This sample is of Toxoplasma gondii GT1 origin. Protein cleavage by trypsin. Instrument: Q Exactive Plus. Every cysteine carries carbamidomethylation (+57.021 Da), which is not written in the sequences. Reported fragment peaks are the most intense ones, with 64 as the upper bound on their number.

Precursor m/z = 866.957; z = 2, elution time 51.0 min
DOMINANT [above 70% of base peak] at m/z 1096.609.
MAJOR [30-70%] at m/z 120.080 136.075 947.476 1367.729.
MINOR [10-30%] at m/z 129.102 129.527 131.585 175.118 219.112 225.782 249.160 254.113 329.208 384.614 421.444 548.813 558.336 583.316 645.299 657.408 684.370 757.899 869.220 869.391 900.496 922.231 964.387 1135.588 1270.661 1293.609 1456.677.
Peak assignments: y1 (175.118), y6 (558.336), y7 (657.408), y9 (900.496), y11 (1096.609), y11^2 (548.813), y13 (1270.661), y14 (1367.729), y14^2 (684.370), y15^2 (757.899), b2 (219.112), y12-H2O^2 (583.316), immonium F (120.080)
Peptide candidates:
1) FAFPSSPVENVAAAVAR (confident, 99%)
Modified residues: none; Calculated monoisotopic mass: 1731.8944 Da; Share of listed intensity explained: 55%; Bond coverage: 8 of 16; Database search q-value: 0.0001; Protein: Putative transmembrane protein (TGGT1_363940, S7URB9); Order not fixed by the main ion series: F1-A2, P7-V8, E9-N10, A12-A16